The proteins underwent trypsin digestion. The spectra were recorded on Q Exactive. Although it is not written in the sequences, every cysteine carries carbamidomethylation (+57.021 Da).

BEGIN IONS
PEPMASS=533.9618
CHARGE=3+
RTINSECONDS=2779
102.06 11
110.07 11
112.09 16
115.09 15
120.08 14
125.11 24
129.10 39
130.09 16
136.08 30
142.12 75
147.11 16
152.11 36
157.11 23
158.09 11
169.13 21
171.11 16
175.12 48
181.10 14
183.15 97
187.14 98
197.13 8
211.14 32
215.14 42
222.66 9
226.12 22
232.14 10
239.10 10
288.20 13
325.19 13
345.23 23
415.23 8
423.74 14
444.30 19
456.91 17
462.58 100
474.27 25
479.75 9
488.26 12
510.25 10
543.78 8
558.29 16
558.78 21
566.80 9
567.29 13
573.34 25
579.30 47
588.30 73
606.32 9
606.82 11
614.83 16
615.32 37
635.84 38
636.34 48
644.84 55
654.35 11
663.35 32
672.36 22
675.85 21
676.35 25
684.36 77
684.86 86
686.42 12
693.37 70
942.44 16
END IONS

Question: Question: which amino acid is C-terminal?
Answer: Arginine, symbol R.

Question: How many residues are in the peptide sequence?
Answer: 13 residues.

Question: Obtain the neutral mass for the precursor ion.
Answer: Mass (neutral) 1598.864 Da, computed as (m/z − 1.00728) × 3.

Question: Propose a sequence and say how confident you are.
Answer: LTPLAEEMRDRLR, 99%

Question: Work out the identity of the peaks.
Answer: 102.06: imm. E, 112.09: imm. R-NH3, 157.11: y1-H2O, 158.09: y1-NH3, 175.12: y1, 183.15: int(PL-CO), 187.14: a2, 197.13: b2-H2O, 211.14: int(PL), 215.14: b2, 222.66: y3++, 288.20: y2, 415.23: y6-NH3++, 423.74: y6++, 444.30: y3, 462.58: y11+++, 488.26: y7++, 543.78: y8-H2O++, 579.30: y9-H2O++, 588.30: y9++, 635.84: y10-H2O++, 636.34: y10-NH3++, 644.84: y10++, 684.36: y11-H2O++, 684.86: y11-NH3++, 693.37: y11++
Likely also present: KAPQVSTPTLVEIGR, charge 3, m/z 532.64; its peaks: 232.14: y2, 345.23: y3, 474.27: y4, 573.34: y5, 686.42: y6